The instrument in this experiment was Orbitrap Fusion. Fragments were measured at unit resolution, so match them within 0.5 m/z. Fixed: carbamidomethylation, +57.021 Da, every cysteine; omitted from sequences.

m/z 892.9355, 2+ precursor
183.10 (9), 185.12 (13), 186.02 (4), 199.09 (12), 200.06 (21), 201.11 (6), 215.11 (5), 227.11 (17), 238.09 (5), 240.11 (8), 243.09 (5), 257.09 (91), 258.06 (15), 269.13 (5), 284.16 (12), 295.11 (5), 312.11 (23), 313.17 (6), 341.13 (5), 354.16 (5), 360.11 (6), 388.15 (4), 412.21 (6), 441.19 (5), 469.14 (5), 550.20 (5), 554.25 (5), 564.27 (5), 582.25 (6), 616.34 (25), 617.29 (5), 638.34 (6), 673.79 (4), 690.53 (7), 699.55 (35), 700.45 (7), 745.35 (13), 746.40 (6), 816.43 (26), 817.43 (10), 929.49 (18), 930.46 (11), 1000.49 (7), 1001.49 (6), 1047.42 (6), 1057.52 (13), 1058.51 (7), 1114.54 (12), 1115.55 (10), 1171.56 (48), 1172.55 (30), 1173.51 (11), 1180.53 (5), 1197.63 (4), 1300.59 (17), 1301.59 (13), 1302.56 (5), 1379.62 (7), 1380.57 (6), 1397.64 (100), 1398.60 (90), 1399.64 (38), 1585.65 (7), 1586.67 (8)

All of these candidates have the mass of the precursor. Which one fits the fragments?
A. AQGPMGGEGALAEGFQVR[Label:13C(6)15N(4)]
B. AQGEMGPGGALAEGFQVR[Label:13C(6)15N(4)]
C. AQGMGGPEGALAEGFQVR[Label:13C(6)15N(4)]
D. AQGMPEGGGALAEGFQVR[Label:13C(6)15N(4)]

The answer is AQGMPEGGGALAEGFQVR[Label:13C(6)15N(4)], option D.

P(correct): 0.99
Assignments: [(1397.64, "y(14)"), (257.09, "b(3)"), (1398.60, "y(14) 13C"), (1171.56, "y(12)"), (699.55, "y(14)^2"), (1172.55, "y(12) 13C"), (816.43, "y(7)"), (616.34, "y(5)"), (200.06, "b(2)"), (929.49, "y(8)"), (1300.59, "y(13)"), (1301.59, "y(13) 13C"), (185.12, "y(1)"), (1057.52, "y(10)"), (745.35, "y(6)"), (1114.54, "y(11)"), (284.16, "y(2)"), (930.46, "y(8) 13C"), (817.43, "y(7) 13C"), (1115.55, "y(11) 13C"), (183.10, "b(2)-17"), (240.11, "b(3)-17"), (1586.67, "y(16) 13C"), (1000.49, "y(9)"), (1058.51, "y(10) 13C"), (1585.65, "y(16)"), (1379.62, "y(14)-18"), (412.21, "y(3)"), (746.40, "y(6) 13C"), (360.11, "a(4)"), (617.29, "y(5) 13C"), (388.15, "b(4)")]